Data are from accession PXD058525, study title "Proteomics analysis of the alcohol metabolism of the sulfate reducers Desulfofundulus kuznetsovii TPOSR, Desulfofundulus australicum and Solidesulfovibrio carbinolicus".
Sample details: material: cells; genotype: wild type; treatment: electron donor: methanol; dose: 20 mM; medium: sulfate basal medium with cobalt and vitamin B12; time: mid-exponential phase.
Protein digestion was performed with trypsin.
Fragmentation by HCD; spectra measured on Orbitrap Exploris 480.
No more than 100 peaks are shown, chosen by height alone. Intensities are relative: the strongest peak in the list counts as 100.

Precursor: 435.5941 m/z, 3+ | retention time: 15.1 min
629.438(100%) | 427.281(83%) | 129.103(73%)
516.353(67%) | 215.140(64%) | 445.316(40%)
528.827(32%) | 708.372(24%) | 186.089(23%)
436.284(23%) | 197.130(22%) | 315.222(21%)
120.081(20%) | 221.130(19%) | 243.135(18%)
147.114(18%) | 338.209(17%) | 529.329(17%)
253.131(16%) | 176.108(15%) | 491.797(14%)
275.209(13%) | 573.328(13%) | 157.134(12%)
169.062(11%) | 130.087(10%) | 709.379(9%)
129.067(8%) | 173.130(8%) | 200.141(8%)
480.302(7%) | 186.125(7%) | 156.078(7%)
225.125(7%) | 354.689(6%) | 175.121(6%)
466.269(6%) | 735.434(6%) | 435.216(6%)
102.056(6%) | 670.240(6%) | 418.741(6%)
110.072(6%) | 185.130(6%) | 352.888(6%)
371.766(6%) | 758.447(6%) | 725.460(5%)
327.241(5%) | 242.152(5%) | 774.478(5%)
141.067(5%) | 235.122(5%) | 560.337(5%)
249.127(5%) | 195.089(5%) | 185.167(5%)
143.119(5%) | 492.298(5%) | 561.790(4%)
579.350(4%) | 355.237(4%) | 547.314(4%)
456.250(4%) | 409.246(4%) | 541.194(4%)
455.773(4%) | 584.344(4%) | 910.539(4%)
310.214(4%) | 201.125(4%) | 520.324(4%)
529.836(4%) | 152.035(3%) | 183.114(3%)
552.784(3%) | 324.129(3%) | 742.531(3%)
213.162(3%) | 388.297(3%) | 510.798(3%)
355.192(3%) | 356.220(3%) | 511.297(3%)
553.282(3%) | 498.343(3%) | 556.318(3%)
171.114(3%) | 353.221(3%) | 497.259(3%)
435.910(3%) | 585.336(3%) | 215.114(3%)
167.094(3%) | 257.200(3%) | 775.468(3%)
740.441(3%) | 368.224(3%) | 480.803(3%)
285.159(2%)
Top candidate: FTPGKTLKDAVK (0.90)
Modifications: none; Mass error: +8.0 ppm; Matched intensity: 21%; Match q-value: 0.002; From protein: HU family DNA-binding protein (C3Y92_04360, A0A4P6HI84); Stretches of unproven order: G4-K5, T6-L7, K8-V11
Assignments: y1 (147.11); y5 (560.34); y7 (774.48); y9^2+ (480.30); y10^2+ (528.83); y10^3+ (352.89); y11^2+ (579.35); b2 (249.13); y1-H2O (129.10); y1-NH3 (130.09); a2 (221.13); immonium F (120.08); y10^3+ 13C (353.22); y9^2+ 13C (480.80); y10^2+ 13C (529.33); y10^2+ 13C2 (529.84)